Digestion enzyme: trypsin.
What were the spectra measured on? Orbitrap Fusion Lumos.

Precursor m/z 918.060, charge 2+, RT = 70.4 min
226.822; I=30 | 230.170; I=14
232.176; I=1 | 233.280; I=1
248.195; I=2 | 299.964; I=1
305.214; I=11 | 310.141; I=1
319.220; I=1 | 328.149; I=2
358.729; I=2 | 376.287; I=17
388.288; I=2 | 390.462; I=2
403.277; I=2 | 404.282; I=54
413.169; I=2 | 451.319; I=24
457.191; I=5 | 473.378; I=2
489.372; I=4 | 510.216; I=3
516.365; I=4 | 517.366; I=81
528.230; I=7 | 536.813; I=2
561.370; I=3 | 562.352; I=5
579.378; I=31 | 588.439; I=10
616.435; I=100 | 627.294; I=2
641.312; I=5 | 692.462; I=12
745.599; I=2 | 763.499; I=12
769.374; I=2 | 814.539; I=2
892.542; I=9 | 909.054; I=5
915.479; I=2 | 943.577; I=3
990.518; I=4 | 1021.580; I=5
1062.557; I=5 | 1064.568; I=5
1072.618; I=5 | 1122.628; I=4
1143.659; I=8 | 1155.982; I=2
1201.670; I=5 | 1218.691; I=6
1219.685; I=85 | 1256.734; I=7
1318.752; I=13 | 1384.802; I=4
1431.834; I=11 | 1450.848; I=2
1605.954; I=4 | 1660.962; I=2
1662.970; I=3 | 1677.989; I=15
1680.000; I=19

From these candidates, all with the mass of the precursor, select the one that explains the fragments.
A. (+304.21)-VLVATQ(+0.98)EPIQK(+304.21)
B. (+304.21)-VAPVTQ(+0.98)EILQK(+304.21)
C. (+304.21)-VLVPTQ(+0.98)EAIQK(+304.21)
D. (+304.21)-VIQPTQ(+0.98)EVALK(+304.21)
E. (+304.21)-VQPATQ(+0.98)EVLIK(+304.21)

Selected: C, (+304.21)-VLVPTQ(+0.98)EAIQK(+304.21). Matched b and y ion counts: 12 for A, 8 for B, 19 for C, 6 for D and 4 for E.

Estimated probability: 99%
Peak assignments: 305.214 cleaved tag, 310.141 PTQ(+0.98)-H2O internal, 328.149 PTQ(+0.98) internal, 376.287 a1, 404.282 b1, 451.319 y1, 457.191 PTQ(+0.98)E internal, 489.372 a2, 517.366 b2, 528.230 PTQ(+0.98)EA internal, 561.370 y2-H2O, 562.352 y2-NH3, 579.378 y2, 588.439 a3, 616.435 b3, 641.312 PTQ(+0.98)EAI internal, 692.462 y3, 763.499 y4, 814.539 b5, 892.542 y5, 909.054 prec-H2O++, 943.577 b6, 1021.580 y6, 1072.618 b7, 1122.628 y7, 1143.659 b8, 1201.670 y8-H2O, 1219.685 y8, 1256.734 b9, 1318.752 y9, 1384.802 b10, 1431.834 y10